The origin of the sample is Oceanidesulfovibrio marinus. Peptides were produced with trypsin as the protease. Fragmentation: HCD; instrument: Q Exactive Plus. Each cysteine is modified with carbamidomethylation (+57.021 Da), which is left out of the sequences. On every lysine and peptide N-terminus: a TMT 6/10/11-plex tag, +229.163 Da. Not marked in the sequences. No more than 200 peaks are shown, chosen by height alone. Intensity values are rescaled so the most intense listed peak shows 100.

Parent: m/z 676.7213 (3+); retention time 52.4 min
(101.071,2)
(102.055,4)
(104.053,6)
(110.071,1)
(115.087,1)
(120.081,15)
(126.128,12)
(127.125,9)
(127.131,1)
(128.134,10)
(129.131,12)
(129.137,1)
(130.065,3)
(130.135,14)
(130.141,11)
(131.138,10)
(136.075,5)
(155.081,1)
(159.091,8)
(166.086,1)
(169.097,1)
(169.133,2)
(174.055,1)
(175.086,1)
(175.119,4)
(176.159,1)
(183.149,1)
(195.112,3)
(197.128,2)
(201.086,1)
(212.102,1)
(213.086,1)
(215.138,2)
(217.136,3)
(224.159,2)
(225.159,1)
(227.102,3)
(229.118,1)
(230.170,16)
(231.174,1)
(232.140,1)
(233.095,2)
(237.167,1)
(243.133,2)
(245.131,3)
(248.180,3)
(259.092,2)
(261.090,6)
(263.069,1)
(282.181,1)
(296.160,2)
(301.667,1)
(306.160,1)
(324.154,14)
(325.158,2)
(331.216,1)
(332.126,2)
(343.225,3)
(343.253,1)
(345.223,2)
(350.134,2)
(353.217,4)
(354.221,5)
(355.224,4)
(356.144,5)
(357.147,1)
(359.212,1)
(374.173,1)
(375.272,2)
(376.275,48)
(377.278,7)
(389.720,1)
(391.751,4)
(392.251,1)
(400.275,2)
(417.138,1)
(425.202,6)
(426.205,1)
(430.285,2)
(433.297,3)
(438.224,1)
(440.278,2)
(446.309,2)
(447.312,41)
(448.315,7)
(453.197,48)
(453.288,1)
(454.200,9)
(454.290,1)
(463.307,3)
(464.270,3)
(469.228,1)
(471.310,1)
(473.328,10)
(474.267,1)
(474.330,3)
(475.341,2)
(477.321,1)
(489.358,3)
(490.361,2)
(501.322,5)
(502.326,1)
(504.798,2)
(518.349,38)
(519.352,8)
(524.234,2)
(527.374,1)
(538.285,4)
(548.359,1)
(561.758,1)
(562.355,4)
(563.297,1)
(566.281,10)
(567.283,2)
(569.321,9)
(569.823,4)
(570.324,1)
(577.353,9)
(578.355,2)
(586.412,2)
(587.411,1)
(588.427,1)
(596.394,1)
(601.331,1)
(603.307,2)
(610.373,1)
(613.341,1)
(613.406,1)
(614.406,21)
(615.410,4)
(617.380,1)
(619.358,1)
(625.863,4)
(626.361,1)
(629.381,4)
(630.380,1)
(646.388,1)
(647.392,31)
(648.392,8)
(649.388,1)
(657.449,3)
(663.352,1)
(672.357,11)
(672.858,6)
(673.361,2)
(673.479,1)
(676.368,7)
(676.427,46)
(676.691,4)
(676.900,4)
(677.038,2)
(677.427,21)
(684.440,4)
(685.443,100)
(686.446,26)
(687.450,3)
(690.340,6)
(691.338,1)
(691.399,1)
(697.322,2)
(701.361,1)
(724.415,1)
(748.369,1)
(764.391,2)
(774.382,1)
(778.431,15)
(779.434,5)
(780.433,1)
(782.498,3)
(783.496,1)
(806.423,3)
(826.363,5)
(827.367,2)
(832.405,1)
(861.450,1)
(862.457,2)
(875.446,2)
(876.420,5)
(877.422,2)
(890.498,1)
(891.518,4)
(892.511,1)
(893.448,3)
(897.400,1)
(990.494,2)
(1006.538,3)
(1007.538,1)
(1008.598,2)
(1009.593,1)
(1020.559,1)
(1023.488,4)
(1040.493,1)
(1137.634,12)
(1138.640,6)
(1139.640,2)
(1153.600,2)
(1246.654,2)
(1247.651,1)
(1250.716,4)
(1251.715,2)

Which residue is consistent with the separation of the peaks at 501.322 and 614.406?
Here the gap is 113.084, a match for leucine or isoleucine (L/I) with its residue mass of 113.084.

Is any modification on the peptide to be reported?
Modifications to report: none.

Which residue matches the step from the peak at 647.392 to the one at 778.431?
That is a gap of 131.039, so it matches methionine (M) (residue mass 131.040).

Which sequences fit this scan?
GLTLAPPEELMEAAK, 99%

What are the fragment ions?
376.28	y1 +K
447.31	y2 +A
224.16	y2^2
518.35	y3 +A
647.39	y4 +E
778.43	y5 +M
389.72	y5^2
891.52	y6 +L
1020.56	y7 +E
1246.65	y9 +PE
672.36	y10^2 +P
400.28	b2 +GL
501.32	b3 +T
614.41	b4 +L
685.44	b5 +A
782.50	b6 +P
1008.60	b8 +PE
1137.63	b9 +E
1250.72	b10 +L
430.29	y2-NH3
629.38	y4-H2O
663.35	y10-H2O^2
806.42	y13-NH3^2
596.39	b4-H2O
473.33	a3
586.41	a4
657.45	a5
169.10	internal AP
195.11	internal PP
197.13	internal LT-H2O
201.09	internal EA
215.14	internal LT
217.14	internal LM-CO
227.10	internal PE
233.10	internal ME-CO
243.13	internal EL
245.13	internal LM
259.09	internal EE
261.09	internal ME
282.18	internal LAP
324.15	internal PPE
332.13	internal MEA
356.14	internal PEE
374.17	internal ELM
453.20	internal PPEE
469.23	internal PEEL
566.28	internal PPEEL
697.32	internal PPEELM
102.06	imm(E)
104.05	imm(M)
230.17	tag ion
126.13	tag reporter
127.13	tag reporter
127.13	tag reporter
128.13	tag reporter
129.13	tag reporter
129.14	tag reporter
130.14	tag reporter
130.14	tag reporter
131.14	tag reporter
231.17	tag ion 13C
325.16	internal PPE 13C
357.15	internal PEE 13C
377.28	y1 13C
448.32	y2 13C
454.20	internal PPEE 13C
474.33	a3 13C
502.33	b3 13C
519.35	y3 13C
567.28	internal PPEEL 13C
587.41	a4 13C
615.41	b4 13C
630.38	y4-H2O 13C
648.39	y4 13C
672.86	y10^2 13C
673.36	y10^2 13C2
686.45	b5 13C
687.45	b5 13C2
779.43	y5 13C
780.43	y5 13C2
783.50	b6 13C
1009.59	b8 13C
1138.64	b9 13C
1139.64	b9 13C2
1247.65	y9 13C
1251.72	b10 13C